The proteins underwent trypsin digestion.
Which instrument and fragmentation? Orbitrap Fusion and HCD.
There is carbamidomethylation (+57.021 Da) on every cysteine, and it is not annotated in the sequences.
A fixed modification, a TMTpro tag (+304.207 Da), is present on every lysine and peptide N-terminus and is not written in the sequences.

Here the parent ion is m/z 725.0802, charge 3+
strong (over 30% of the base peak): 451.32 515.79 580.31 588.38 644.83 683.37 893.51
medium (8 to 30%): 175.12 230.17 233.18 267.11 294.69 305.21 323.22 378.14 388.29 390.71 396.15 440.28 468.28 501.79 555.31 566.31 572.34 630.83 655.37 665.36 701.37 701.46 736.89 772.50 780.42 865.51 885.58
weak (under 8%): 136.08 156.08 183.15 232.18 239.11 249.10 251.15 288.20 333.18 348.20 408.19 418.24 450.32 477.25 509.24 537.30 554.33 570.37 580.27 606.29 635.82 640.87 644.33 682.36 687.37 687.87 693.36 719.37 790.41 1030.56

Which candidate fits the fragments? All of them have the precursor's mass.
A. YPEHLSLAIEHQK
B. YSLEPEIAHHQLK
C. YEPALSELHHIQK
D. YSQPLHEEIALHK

Option: D; peptide: YSQPLHEEIALHK. Matched b and y ions by option: 2 for A, 3 for B, 2 for C and 19 for D.

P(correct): 99%
What each peak is:
y1 +K: 451.32
y2 +H: 588.38
y2++: 294.69
y3 +L: 701.46
y4 +A: 772.50
y5 +I: 885.58
y7++ +EE: 572.34
y8++ +H: 640.87
b1 +Y: 468.28
b2 +S: 555.31
b3 +Q: 683.37
b4 +P: 780.42
b5 +L: 893.51
b6 +H: 1030.56
b6++: 515.79
b7++ +E: 580.31
b8++ +E: 644.83
b9++ +I: 701.37
b10++ +A: 736.89
y2-H2O: 570.37
b2-H2O: 537.30
b3-H2O: 665.36
b8-H2O++: 635.82
a1: 440.28
a3: 655.37
a5: 865.51
int. HE-CO: 239.11
int. HE-H2O: 249.10
int. LH: 251.15
int. HE: 267.11
int. PLH: 348.20
int. HEE-H2O: 378.14
int. HEE: 396.15
int. PLHE: 477.25
int. LHEE: 509.24
int. PLHEE: 606.29
int. PLHEEI: 719.37
imm Y: 136.08
whole tag: 305.21